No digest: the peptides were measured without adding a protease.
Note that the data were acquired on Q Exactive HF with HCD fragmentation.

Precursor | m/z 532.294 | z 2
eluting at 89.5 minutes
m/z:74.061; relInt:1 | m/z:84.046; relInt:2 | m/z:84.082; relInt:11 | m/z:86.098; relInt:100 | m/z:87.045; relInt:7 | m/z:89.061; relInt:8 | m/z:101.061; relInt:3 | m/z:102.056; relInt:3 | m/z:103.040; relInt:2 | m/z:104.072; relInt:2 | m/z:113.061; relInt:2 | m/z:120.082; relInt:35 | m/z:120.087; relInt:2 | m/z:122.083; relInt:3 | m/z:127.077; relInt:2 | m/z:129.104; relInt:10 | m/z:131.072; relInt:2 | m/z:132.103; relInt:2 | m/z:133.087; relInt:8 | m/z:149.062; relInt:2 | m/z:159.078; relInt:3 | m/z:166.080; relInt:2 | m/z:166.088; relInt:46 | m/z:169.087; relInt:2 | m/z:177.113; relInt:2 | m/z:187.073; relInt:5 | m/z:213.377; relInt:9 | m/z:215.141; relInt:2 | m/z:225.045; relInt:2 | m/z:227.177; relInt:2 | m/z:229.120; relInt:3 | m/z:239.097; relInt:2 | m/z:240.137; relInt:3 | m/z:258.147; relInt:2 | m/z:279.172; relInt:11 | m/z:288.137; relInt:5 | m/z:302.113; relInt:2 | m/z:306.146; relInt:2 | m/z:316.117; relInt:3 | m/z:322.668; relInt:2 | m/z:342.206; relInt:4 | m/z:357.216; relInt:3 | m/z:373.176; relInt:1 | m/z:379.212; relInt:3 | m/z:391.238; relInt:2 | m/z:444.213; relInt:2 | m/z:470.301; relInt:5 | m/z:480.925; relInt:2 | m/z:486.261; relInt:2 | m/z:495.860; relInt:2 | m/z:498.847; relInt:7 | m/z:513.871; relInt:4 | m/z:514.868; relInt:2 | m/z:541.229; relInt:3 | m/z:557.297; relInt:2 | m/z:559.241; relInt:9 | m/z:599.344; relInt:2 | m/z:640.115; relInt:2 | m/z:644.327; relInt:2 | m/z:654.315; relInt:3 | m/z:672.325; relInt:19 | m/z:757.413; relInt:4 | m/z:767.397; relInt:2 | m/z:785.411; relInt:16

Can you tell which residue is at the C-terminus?
Phenylalanine (F)

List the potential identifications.
GEEKDIIIF (0.99)

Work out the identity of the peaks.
{"imm. E-H2O": 84.05, "imm. K-NH3": 84.08, "imm. L/I": 86.10, "imm. E": 102.06, "imm. F": 120.08, "a2": 159.08, "y1": 166.09, "b2": 187.07, "internal-II": 227.18, "internal-DI": 229.12, "internal-EK-H2O": 240.14, "internal-EK": 258.15, "y2": 279.17, "b3": 316.12, "internal-DII": 342.21, "internal-KDI": 357.22, "internal-EKD": 373.18, "b4": 444.21, "internal-KDII": 470.30, "internal-EKDI": 486.26, "b5-H2O": 541.23, "b5": 559.24, "a6": 644.33, "b6-H2O": 654.32, "b6": 672.33, "a7": 757.41, "b7-H2O": 767.40, "b7": 785.41}

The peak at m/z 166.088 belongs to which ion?
The annotation at m/z 166.088 is y1, which stands for the last residue (F), charge 1+.